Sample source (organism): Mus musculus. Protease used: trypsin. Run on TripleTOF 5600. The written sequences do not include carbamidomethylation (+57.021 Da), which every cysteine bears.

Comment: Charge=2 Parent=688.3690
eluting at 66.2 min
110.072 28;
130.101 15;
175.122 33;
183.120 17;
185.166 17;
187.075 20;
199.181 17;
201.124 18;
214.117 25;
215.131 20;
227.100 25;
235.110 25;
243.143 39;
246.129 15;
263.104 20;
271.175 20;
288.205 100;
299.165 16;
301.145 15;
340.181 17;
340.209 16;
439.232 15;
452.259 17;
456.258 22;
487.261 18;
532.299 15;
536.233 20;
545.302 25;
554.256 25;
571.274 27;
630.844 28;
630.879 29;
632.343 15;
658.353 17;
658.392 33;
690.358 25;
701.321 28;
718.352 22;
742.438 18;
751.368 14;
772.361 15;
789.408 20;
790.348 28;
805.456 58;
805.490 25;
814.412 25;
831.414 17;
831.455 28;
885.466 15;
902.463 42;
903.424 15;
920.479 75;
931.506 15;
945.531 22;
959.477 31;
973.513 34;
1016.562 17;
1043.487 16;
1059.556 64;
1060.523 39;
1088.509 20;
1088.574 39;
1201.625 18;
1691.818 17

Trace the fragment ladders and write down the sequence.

A precursor at m/z 688.3690 with charge 2+ means a neutral mass of 1374.723 Da.

y ladder (C-terminus first), start = water + proton (19.018):
y1 175.122: +156.104 = R
y2 288.205: +113.083 = L/I
y4 545.302: +257.097 = a gap consistent with A + W, or C(+57.02) + P, or E + Q
y5 658.392: +113.090 = L/I
y6 805.456: +147.064 = F
y7 920.479: +115.023 = D
Interval from the last y ion to the full peptide (MH+): 455.25 = a gap (residues unknown)

b ions in order from the N-terminus, measured from a proton (1.007):
b? 456.258: +455.251 = a gap (residues unknown)
b? 571.274: +115.016 = D
b? 718.352: +147.078 = F
b? 959.477: +241.125 = a gap consistent with L/I + Q
From: last b ion; to: whole peptide (MH+ - H2O); difference: 398.24 = a gap (residues unknown)

Between the cleavages of b 959.477 and y 545.302, by the precursor mass: 128.04 = Q
Between the cleavages of b 959.477 and y 288.205, by the precursor mass: 129.06 = E

These singly charged ions give only part of the sequence: [455.251]DFLQELR. Any L could be I.

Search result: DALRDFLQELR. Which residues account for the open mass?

DALR weighs 455.249, for the gap of 455.251.
Its calculated mass is 1374.726 Da, and the precursor gives 1374.723.

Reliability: 0.99
Assigned peaks:
175.122 y1
263.104 int DF
271.175 y2-NH3
288.205 y2
439.232 b4-NH3
456.258 b4
545.302 y4
554.256 b5-NH3
571.274 b5
630.844 y10^2+
658.392 y5
690.358 a6
701.321 b6-NH3
718.352 b6
805.456 y6
814.412 b7-NH3
902.463 y7-H2O
920.479 y7
959.477 b8
1059.556 y8-NH3
1201.625 b10